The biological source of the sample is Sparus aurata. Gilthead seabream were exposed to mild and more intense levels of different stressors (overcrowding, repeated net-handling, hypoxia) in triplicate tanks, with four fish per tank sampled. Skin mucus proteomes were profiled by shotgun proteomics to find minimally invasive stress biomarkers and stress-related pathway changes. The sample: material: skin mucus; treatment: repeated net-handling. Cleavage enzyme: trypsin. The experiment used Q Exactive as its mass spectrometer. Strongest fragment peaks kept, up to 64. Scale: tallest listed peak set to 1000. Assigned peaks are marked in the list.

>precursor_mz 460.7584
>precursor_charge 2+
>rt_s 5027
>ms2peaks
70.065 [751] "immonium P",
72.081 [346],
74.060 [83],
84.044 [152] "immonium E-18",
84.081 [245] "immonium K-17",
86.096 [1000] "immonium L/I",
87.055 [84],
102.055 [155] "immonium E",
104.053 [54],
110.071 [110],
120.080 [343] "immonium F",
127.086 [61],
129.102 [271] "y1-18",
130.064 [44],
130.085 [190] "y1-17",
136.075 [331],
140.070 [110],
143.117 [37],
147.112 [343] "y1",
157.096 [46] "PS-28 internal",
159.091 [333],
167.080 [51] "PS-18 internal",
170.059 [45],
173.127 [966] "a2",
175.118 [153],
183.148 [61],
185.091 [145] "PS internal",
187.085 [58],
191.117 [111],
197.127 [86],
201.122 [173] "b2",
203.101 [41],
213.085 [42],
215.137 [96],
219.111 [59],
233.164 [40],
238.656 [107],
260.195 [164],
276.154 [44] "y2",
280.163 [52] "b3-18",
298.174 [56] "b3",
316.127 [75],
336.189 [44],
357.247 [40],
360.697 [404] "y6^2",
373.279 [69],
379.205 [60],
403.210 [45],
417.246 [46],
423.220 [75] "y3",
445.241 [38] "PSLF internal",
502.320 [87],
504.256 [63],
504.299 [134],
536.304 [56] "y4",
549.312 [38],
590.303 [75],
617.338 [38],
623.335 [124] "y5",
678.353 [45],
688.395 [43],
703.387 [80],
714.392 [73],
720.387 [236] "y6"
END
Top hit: SLPSLFEK - high
Mods: none; Explained intensity: 61%; Bond coverage: 6 of 7; Precursor neutral mass: 919.502 Da; Order not shown by the fragments: S1-L2
Looks chimeric with: LRPHYPLTPMR, charge 3, m/z 460.92; its peaks: y1 175.118, y3 403.210, y4 504.256, b4 504.299, y5 617.338, y6 714.392